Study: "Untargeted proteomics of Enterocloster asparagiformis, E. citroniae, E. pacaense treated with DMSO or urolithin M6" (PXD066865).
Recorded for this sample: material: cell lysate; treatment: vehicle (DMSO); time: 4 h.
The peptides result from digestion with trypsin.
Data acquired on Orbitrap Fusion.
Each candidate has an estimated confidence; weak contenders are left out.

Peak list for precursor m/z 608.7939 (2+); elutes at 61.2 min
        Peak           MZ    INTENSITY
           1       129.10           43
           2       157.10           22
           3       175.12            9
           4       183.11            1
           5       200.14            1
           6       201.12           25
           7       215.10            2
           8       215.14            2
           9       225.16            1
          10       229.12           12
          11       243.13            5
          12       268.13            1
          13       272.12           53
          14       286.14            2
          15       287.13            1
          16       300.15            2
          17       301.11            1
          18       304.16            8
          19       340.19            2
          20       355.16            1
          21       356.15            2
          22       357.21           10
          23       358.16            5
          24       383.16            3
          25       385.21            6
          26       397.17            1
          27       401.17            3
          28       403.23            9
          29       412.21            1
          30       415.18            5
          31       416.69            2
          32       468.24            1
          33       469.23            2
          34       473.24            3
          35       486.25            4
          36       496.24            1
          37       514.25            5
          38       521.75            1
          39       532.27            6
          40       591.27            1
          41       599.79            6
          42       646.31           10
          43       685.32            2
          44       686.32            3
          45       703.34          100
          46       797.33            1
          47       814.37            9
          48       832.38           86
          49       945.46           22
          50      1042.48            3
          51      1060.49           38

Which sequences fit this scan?
GVDLEGNEVER
Estimated probability: 0.99
Next best: none

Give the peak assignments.
129.10  a2
157.10  b2
175.12  y1
201.12  internal DL-CO
215.10  internal VD
215.14  internal LE-CO
229.12  internal DL
243.13  internal LE
272.12  b3
287.13  y2-NH3
300.15  internal LEG
301.11  internal EGN
304.16  y2
357.21  a4
358.16  internal DLE
385.21  b4
403.23  y3
415.18  internal DLEG
416.69  y7^2+
473.24  y8^2+
486.25  a5
496.24  b5-H2O
514.25  b5
521.75  y9-H2O^2+
532.27  y4
599.79  precursor-H2O^2+
646.31  y5
685.32  b7
686.32  y6-NH3
703.34  y6
797.33  b8-NH3
814.37  b8
832.38  y7
945.46  y8
1042.48  b10
1060.49  y9